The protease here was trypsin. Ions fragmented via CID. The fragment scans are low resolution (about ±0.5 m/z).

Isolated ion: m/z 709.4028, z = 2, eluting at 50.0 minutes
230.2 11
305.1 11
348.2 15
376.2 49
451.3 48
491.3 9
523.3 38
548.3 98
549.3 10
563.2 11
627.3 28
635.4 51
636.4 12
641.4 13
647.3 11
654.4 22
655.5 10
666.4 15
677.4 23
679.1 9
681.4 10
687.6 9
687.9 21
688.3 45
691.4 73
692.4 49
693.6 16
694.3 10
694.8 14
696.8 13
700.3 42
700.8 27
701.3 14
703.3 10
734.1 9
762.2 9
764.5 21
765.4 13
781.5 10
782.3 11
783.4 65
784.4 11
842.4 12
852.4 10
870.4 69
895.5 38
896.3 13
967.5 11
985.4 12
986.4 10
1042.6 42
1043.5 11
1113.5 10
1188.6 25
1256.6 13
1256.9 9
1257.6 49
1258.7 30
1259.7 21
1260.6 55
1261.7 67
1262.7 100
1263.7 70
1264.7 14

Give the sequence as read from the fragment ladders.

The precursor ion at m/z 709.4028 carries charge 2+, so its neutral mass is 1416.791 Da.

y series, C-terminal residue first, counted from water plus a proton (19.018):
y1 451.3: +432.3 = K(+304.21)
y2 548.3: +97.0 = P
y3 635.4: +87.1 = S
y4 764.5: +129.1 = E
y5 895.5: +131.0 = M
y6 1042.6: +147.1 = F
Intact peptide (MH+) less the final y ion: 375.2 = A with the terminal +304.21

The b ions, taken from the N-terminus, build up from a proton (1.007):
b1 376.2: +375.2 = A with the terminal +304.21
b2 523.3: +147.1 = F
b3 654.4: +131.1 = M
b4 783.4: +129.0 = E
b5 870.4: +87.0 = S
b6 967.5: +97.1 = P
Between the last b ion and the whole peptide (MH+ - H2O): 432.3 = K(+304.21)

The match is [TMTpro]-AFMESPK[TMTpro] (calculated mass 1416.793 Da).

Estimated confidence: 0.99
Explained peaks:
548.3 y2
870.4 b5
783.4 b4
635.4 y3
376.2 b1
451.3 y1
700.3 precursor-18^2
1042.6 y6
895.5 y5
523.3 b2
654.4 b3
764.5 y4
348.2 a1
765.4 y4 iso1
896.3 y5 iso1
842.4 a5
784.4 b4 iso1
1043.5 y6 iso1
967.5 b6
655.5 b3 iso1
852.4 b5-18
549.3 y2 iso1